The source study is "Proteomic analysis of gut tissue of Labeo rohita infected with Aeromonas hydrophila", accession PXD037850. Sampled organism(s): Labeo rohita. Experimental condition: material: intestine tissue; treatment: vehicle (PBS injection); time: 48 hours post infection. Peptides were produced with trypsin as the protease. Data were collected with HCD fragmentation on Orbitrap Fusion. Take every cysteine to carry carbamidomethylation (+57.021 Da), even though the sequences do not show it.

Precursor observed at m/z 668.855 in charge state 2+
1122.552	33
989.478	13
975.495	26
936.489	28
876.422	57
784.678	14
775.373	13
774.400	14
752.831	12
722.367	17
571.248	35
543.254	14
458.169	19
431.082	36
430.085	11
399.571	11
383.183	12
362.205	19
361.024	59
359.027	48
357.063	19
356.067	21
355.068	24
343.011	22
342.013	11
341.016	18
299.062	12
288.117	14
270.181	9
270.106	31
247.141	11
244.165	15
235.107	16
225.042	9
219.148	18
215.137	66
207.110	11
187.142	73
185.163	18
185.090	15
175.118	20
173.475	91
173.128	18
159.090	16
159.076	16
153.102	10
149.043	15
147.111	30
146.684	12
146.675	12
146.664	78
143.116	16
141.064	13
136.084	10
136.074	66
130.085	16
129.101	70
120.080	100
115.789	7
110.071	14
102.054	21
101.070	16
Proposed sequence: TLFVTEDALEAK 0.90
Molecular formula: C60H97N13O21
Calculated mass: 1335.6922 Da
Cleavages seen: 5 of 11
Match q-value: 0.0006
Neutral mass: 1335.695 Da
What each peak is:
mz,ion
147.111,y(1) +K
775.373,y(7)
876.422,y(8) +T
975.495,y(9) +V
1122.552,y(10) +F
215.137,b(2) +TL
362.205,b(3) +F
129.101,y(1)-H2O
130.085,y(1)-NH3
187.142,a(2)
102.054,E immonium
120.080,F immonium